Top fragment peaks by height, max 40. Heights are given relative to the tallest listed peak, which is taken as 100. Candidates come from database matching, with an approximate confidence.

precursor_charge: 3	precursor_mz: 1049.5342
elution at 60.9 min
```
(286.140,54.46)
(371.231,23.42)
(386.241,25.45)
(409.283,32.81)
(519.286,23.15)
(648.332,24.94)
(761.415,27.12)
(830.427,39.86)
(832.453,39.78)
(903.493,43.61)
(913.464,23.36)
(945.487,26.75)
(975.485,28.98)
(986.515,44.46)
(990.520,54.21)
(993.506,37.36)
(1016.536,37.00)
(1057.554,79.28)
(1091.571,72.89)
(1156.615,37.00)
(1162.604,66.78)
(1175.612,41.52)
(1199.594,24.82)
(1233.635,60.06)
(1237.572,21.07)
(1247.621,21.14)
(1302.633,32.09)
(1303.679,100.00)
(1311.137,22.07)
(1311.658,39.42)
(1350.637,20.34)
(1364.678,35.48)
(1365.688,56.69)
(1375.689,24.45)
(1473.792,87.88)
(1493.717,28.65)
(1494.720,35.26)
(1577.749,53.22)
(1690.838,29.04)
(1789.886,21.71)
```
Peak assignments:
286.140,b3
519.286,y5
648.332,y6
761.415,y7
832.453,y8
903.493,y9
913.464,b8
990.520,y10
1091.571,y11
1162.604,y12
1233.635,y13
1311.658,b12
1364.678,y14
1365.688,y26-H2O 2+
1493.717,y15
1494.720,y15 iso1
Rank 1: GLDIKQEELGDLVDKEMAATSAAIETATAR, 0.90
PTMs: none; Molecular formula: C132H224N36O50S; Share of listed intensity explained: 43%; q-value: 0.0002; Organism: Homo sapiens

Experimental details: The sample derives from Homo sapiens. Conditions of this sample: strain: HEK-293T; material: cells; genotype: Flag-CDK4 overexpression; treatment: anti-Flag immunoprecipitation; time: 48 h after transfection; extract: Flag M2-agarose pull-down, SDS-PAGE. Proteolysis was carried out with trypsin. The mass spectrometer used was Orbitrap Fusion Lumos, with HCD as the fragmentation method.